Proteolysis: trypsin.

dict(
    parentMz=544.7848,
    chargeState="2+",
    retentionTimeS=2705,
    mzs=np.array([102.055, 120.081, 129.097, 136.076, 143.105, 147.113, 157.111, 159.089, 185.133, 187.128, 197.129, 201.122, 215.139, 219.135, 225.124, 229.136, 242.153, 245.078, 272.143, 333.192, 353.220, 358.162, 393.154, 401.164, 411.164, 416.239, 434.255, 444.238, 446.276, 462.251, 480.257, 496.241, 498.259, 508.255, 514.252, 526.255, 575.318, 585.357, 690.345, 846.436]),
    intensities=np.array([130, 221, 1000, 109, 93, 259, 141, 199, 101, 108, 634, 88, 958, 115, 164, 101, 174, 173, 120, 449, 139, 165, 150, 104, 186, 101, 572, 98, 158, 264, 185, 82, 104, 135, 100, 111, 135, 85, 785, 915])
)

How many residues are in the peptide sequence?
It has 9 residues.

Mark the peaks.
147.11 y1 +K; 333.19 y2 +W; 446.28 y3 +L; 575.32 y4 +E; 690.35 y5 +D; 846.44 y7 +GV; 514.25 b5; 225.12 b2-H2O; 496.24 b5-H2O; 102.06 a1; 215.14 a2; 245.08 int(DE); 358.16 int(DEL); 401.16 int(GVDE); 159.09 Imm-W

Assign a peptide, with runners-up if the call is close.
EIGVDELWK, probability 0.99

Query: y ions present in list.
y1, y2, y3, y4, y5 and y7.